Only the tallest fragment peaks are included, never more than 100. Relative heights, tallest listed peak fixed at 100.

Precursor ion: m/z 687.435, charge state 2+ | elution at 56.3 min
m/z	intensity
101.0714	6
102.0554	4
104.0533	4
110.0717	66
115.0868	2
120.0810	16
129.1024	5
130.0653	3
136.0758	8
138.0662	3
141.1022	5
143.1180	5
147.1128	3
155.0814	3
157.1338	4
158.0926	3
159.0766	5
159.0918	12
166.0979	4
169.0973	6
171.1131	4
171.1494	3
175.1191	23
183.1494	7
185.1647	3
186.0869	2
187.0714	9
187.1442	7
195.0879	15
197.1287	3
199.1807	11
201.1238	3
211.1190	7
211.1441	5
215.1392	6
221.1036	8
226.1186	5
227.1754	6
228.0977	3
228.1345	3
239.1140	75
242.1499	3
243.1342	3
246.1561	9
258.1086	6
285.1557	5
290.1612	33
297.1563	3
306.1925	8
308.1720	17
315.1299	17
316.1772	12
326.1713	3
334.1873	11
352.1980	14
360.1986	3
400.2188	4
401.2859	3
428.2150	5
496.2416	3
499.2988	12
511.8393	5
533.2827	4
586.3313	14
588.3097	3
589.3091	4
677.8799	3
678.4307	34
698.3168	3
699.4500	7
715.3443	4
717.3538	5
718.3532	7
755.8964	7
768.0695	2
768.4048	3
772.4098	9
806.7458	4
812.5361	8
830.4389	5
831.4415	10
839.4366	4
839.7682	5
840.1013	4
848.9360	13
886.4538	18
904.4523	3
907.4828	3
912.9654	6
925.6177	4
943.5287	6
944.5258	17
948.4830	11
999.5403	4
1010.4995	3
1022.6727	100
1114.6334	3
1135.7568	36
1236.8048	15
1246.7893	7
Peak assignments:
y(1) +R 175.12
y(3) +LI 401.29
y(6) +ANL 699.45
y(7) +L 812.54
y(8) +I 925.62
y(9) +P 1022.67
y(9)++ 511.84
y(10) +L 1135.76
y(11) +T 1236.80
b(2) +HT 239.11
b(3) +L 352.20
y(1)-NH3 158.09
b(2)-H2O 221.10
b(3)-H2O 334.19
a(2) 211.12
p-H2O++ 678.43
internal-LP-CO 183.15
internal-TL-CO 187.14
internal-TL-H2O 197.13
internal-IL-CO 199.18
internal-LP 211.14
internal-TL 215.14
internal-IL 227.18
internal-NL 228.13
imm H 110.07
Peptide matches:
1) HTLPILANLLIR: firm
Modifications: none
Formula: C64H112N18O15
Calculated monoisotopic mass: 1372.8555 Da
Share of listed intensity explained: 49%
Bonds covered: 8 of 11
Precursor neutral mass: 1372.855 Da
Stretches of unproven order: A7-L9
Likely co-fragmented peptide: QGVIDMAVGSTINWSPQVR (3+), giving b(2) 186.09, b(3) 285.16, y(4) 499.30, y(5) 586.33, b(7) 715.34, y(6) 772.41, y(7) 886.45, y(8) 999.54

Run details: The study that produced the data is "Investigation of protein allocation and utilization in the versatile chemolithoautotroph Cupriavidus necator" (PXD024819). The sample was taken from Cupriavidus necator H16. Conditions of this sample: strain: H16 (DSM 428); genome: GCA_000009285.2; material: whole cells; setting: chemostat steady state; medium: minimal medium, ammonium limitation (fructose carbon source); dilution rate: 0.20 per hour. Protein digestion was performed with trypsin. Run on Q Exactive HF, fragmented with HCD.